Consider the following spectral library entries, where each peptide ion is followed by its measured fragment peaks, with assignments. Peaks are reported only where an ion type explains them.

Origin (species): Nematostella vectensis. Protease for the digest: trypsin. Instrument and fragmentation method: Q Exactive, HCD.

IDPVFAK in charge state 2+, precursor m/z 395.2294
86.097 [100] <L/I immonium>
561.340 [23] <y(5)>
201.123 [23] <a(2)>
281.173 [21] <y(5)^2>
70.066 [18] <P immonium>
365.218 [16] <y(3)>
229.118 [15] <b(2)>
197.128 [11] <int. PV>
129.103 [9] <y(1)-H2O>
169.134 [9] <int. PV-CO>
147.113 [8] <y(1)>
72.081 [8] <V immonium>
344.197 [7] <int. PVF>
120.081 [7] <F immonium>
218.150 [6] <y(2)>
84.081 [4] <K-NH3 immonium>
464.287 [4] <y(4)>
415.233 [4] <int. PVFA>
130.086 [3] <y(1)-NH3>
676.369 [3] <y(6)>
88.040 [1] <D immonium>
Confidence: almost certain

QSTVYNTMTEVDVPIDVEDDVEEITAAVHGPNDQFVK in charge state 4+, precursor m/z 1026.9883
1319.145 [100] <y(24)^2>
326.171 [40] <int. PID>
1041.516 [38] <y(9)>
904.452 [37] <y(8)>
879.760 [35] <y(24)^3>
1214.074 [31] <y(22)^2>
1369.607 [27] <b(12)>
1107.024 [23] <y(20)^2>
445.194 [23] <int. TEVD>
1383.711 [22] <y(13)>
1156.540 [19] <y(21)^2>
1140.579 [18] <y(10)>
1211.622 [17] <y(11)>
777.346 [17] <b(7)-NH3>
521.314 [15] <y(4)>
425.240 [13] <int. DVPI>
398.202 [11] <b(4)-H2O>
554.281 [11] <int. PIDVE>
907.405 [11] <b(8)-H2O>
676.300 [11] <b(6)-NH3>
1155.502 [11] <b(10)>
1426.190 [11] <y(26)^2>
927.470 [11] <y(17)^2>
669.310 [11] <int. PIDVED>
562.252 [11] <b(5)-NH3>
1008.443 [11] <b(9)-H2O>
1254.573 [11] <b(11)>
847.431 [10] <y(7)>
1283.653 [10] <y(12) M+1>
693.320 [10] <b(6)>
1138.491 [10] <b(10)-NH3>
399.190 [9] <b(4)-NH3>
1137.493 [9] <b(10)-H2O>
1754.854 [9] <y(16)>
1625.815 [9] <y(15)>
1282.647 [9] <y(12)>
1270.609 [9] <y(23)^2>
1451.655 [9] <b(13)-NH3>
908.396 [8] <b(8)-NH3>
1310.624 [8] <y(24)-NH3^2>
675.309 [8] <b(6)-H2O>
794.355 [8] <b(7)>
1351.599 [8] <b(12)-H2O>
579.277 [7] <b(5)>
1450.667 [7] <b(13)-H2O>
Confidence: almost certain